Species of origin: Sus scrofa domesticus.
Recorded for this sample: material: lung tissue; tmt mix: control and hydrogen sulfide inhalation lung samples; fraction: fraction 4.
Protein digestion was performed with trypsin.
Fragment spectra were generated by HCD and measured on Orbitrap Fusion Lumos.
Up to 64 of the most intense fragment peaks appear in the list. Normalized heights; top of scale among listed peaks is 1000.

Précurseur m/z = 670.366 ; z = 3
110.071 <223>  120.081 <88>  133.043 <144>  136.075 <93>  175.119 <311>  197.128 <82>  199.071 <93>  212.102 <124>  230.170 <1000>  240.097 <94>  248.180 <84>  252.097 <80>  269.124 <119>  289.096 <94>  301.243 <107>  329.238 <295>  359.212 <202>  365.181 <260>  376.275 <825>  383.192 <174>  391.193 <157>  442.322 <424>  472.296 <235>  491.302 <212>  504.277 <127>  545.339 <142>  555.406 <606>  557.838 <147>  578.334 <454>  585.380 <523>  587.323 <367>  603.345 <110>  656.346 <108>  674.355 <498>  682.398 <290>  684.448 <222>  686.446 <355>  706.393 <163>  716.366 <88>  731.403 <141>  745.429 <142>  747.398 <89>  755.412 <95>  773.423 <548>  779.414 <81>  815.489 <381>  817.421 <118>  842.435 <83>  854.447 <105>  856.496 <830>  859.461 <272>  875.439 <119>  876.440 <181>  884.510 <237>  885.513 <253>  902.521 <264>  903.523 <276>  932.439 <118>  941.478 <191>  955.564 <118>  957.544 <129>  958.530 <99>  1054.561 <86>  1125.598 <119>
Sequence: (+229.16)-VILMESLC(+57.02)QQSDK(+229.16)
Chance of being right: 99%
Formula: C80[13C]8H151N19[15N]2O27S2
Calculated monoisotopic mass: 2008.0739 Da
Intensity explained: 41%
Backbone bonds with an ion: 10 of 12
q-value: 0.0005
Precursor neutral mass: 2008.076 Da
Residues the ladder does not order: L7-Q9
Identified fragments: 376.275 is y1, 491.302 is y2, 578.334 is y3, 706.393 is y4, 329.238 is b1, 442.322 is b2, 555.406 is b3, 686.446 is b4, 815.489 is b5, 902.521 is b6, 817.421 is y5-NH3, 884.510 is b6-H2O, 301.243 is a1, 133.043 is immonium C(cam), 230.170 is whole tag, 885.513 is b6-H2O 13C, 903.523 is b6 13C